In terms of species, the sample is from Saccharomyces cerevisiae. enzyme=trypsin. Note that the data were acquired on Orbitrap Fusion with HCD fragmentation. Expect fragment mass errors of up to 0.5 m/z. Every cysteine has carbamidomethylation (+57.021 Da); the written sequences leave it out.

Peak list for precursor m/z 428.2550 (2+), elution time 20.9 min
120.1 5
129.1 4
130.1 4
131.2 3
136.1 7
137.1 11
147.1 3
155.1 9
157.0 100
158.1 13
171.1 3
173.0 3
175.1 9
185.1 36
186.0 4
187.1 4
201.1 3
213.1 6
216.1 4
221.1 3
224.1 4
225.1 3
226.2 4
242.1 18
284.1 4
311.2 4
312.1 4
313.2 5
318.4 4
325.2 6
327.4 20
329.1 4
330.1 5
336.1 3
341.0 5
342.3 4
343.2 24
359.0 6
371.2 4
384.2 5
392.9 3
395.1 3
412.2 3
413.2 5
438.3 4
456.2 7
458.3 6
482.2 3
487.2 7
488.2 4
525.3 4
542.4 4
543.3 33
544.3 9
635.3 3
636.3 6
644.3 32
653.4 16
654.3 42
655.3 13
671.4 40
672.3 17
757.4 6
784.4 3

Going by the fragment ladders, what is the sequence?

Charge 2+ and m/z 428.2550 put the neutral mass of the precursor at 854.495 Da.

y series, C-terminal end first, starting from the mass of water plus a proton (19.018):
y(n) 155.1: +136.1 = unidentified residues
y(n) 242.1: +87.0 = S
y(n) 343.2: +101.1 = T
y(n) 456.2: +113.0 = L/I
y(n) 543.3: +87.1 = S
y(n) 671.4: +128.1 = K/Q
y(n) 784.4: +113.0 = L/I
Delta mass, final y ion to intact peptide (MH+): 71.1 = A

Start at 1.007 (a proton) and follow the b series from the N-terminus:
b2 185.1: +184.1 = a gap, perhaps A + L/I, or P + S
b3 313.2: +128.1 = K/Q

These singly charged ions give only part of the sequence: AL(K/Q)SLTS<136.1>. Any L could be I.

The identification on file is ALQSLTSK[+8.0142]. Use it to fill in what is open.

The gap of 136.1 is K[+8.0142], calculated 136.109.
Peptide mass: 854.495 Da (calculated).

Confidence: very high, 99%
Peaks accounted for: 155.1 y1 | 242.1 y2 | 343.2 y3 | 456.2 y4 | 543.3 y5 | 671.4 y6 | 784.4 y7 | 185.1 b2 | 313.2 b3 | 137.1 y1-H2O | 224.1 y2-H2O | 325.2 y3-H2O | 438.3 y4-H2O | 525.3 y5-H2O | 653.4 y6-H2O | 654.3 y6-NH3 | 327.4 y6-H2O²⁺ | 157.0 a2 | 544.3 y5+i | 655.3 y6-NH3+i | 672.3 y6+i